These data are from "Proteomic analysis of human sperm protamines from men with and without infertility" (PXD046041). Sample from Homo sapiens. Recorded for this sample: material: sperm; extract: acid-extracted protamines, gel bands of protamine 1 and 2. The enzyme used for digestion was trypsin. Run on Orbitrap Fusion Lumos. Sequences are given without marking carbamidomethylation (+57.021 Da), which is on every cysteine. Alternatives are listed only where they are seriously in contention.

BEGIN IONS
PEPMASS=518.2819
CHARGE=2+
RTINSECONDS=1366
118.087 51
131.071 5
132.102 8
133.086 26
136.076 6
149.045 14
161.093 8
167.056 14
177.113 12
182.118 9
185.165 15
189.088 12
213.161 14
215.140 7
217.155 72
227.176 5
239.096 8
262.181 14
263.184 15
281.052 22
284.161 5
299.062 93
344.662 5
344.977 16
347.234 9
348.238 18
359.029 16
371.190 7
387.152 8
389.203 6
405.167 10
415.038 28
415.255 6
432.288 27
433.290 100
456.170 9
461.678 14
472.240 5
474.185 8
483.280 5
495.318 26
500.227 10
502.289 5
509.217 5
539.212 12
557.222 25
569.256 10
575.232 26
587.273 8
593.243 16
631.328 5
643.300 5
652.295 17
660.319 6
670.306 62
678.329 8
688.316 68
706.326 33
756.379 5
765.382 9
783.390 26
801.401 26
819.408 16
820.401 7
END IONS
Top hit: TSESSTILVV
Match confidence: confident
Mods: none; Formula: C44H78N10O18; Matched intensity: 32%; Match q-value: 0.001; Precursor neutral mass: 1034.549 Da; Order taken from the database: T1-S2, E3-S4, S5-T6
Identified fragments: 118.087 y1, 161.093 a2, 189.088 b2, 217.155 y2, 387.152 b4-H2O, 389.203 int SSTI, 405.167 b4, 415.255 int STIL, 474.185 b5-H2O, 575.232 b6-H2O, 593.243 b6, 678.329 a7, 688.316 b7-H2O, 706.326 b7, 801.401 b8-H2O, 819.408 b8